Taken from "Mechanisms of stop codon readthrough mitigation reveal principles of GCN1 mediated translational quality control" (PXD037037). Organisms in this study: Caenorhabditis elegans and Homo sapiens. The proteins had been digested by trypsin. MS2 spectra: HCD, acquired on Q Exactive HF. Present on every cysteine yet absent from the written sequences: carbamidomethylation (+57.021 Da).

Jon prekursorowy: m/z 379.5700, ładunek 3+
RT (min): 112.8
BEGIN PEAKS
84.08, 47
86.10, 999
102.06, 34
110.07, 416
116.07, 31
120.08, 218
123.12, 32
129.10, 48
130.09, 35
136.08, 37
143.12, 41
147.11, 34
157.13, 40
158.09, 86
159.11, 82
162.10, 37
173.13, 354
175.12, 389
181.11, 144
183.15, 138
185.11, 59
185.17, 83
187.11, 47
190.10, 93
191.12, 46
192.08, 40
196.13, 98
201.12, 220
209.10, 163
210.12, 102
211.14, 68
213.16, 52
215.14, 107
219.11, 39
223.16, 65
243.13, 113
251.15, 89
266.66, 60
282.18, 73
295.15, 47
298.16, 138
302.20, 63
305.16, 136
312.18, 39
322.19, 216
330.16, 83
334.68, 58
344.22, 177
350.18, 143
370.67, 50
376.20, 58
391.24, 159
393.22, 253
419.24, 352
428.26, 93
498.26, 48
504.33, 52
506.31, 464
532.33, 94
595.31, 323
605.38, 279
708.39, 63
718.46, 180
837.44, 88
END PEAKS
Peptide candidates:
- PIAHLVLAFR, probability 99%
Mods: none; Monoisotopic mass: 1135.6866 Da; Bonds covered: 8 of 9; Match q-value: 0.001; Source protein: Peptidase M16 N-terminal domain-containing protein (ucr-2.2, Q22370); Measured neutral mass: 1135.688 Da; Order not shown by the fragments: P1-I2
Assignments: Imm-L/I (86.10); Imm-H (110.07); Imm-F (120.08); y1-NH3 (158.09); y1 (175.12); internal AH-CO (181.11); a2 (183.15); internal LV-CO (185.17); internal AF-CO (191.12); internal AH (209.10); b4²⁺ (210.12); b2 (211.14); internal LV (213.16); internal AF (219.11); internal HL-CO (223.16); internal HL (251.15); b5²⁺ (266.66); b3 (282.18); y2-NH3 (305.16); y2 (322.19); y3-NH3 (376.20); a4 (391.24); y3 (393.22); b4 (419.24); y7²⁺ (428.26); a5 (504.33); y4 (506.31); b5 (532.33); y5 (605.38); y6 (718.46)